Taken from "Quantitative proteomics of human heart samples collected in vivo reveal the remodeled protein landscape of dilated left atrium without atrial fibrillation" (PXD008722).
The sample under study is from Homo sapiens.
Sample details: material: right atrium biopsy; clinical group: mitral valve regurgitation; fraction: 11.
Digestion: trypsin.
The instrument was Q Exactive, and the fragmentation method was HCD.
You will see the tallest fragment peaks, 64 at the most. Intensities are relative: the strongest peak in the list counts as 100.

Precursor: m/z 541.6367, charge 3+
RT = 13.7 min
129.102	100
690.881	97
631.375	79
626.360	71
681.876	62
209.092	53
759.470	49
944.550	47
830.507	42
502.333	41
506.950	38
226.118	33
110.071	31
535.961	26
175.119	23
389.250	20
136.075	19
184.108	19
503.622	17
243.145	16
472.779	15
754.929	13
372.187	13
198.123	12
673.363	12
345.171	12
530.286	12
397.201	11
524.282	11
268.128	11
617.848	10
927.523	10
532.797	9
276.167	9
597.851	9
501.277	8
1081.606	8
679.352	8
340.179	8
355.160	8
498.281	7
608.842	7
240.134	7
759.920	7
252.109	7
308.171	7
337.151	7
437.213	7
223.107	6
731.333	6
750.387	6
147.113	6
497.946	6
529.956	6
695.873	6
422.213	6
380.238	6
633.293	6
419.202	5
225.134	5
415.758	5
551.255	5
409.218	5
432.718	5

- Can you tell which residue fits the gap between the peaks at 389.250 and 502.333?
  The spacing of 113.083 matches leucine or isoleucine (L/I), whose residue mass is 113.084.

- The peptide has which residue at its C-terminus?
  That is arginine (R).

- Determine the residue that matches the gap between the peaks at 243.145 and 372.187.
  Observed difference: 129.042. Matching residue: glutamate (E). Residue mass: 129.043.

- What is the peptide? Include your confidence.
  NKEGLHNAKEILTR
Estimated confidence: 99%

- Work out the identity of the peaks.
  y12++ 690.881, y5 631.375, y11++ 626.360, y12-H2O++ 681.876, y6 759.470, y8 944.550, y7 830.507, y4 502.333, b2-NH3 226.118, imm(H) 110.071, precursor-NH3+++ 535.961, y1 175.119, y3 389.250, y13+++ 503.622, b2 243.145, y8++ 472.779, y13++ 754.929, b3 372.187, b7++ 397.201, b5-H2O 524.282, y11-NH3++ 617.848, y8-NH3 927.523, y9-NH3++ 532.797, y2 276.167, y10++ 597.851, y9 1081.606, b6 679.352, b6++ 340.179, b3-NH3 355.160, HN internal 252.109, GLH internal 308.171, EGLH internal 437.213, GLHN internal 422.213, y6++ 380.238, b2-H2O 225.134, y7++ 415.758, b8++ 432.718